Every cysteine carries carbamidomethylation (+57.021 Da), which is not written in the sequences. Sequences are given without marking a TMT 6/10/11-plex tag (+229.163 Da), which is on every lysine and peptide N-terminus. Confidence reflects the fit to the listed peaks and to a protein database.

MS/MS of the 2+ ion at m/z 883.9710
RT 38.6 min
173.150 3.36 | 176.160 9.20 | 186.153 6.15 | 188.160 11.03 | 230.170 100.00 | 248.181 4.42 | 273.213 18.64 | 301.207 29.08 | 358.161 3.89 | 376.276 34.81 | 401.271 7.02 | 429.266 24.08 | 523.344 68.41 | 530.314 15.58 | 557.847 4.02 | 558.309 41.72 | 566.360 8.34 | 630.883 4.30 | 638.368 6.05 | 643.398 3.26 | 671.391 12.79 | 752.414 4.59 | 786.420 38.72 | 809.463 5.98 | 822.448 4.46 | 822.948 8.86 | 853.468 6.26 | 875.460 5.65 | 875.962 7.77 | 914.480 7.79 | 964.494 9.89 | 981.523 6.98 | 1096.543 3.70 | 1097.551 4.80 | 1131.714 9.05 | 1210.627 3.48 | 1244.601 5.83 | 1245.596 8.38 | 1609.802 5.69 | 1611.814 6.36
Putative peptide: AQEIDQTNDFK
Certainty: 99%
Mods: only the fixed ones
Elemental formula: C71[13C]8H125N17[15N]2O26
Monoisotopic mass: 1765.9252 Da
Bond coverage: 10 of 10
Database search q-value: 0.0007
Species: Mus musculus
Peak assignments: whole tag = 230.17, a1 = 273.21, b1 = 301.21, EID internal = 358.16, y1 = 376.28, a2 = 401.27, b2 = 429.27, y2 = 523.34, a3 = 530.31, b3 = 558.31, y3 = 638.37, a4 = 643.40, b4 = 671.39, y4 = 752.41, b5 = 786.42, y5 = 853.47, prec-NH3++ = 875.46, prec-NH3++ isotope = 875.96, b6 = 914.48, y6-NH3 = 964.49, y6 = 981.52, y7 = 1096.54, y7 isotope = 1097.55, b9 = 1244.60, b9 isotope = 1245.60

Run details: Sampled organism(s): Mus musculus. Experimental condition: strain: C57BL/6 background; material: tibialis anterior muscle; health: mixed: healthy and Duchenne muscular dystrophy models; time: 16 weeks of age; multiplexed genotypes: wild type, mdx, mdx52 (3 mice each); fraction: IEF fraction 19. Peptides were generated by digestion with trypsin. Mass spectrometer Q Exactive, fragmentation HCD.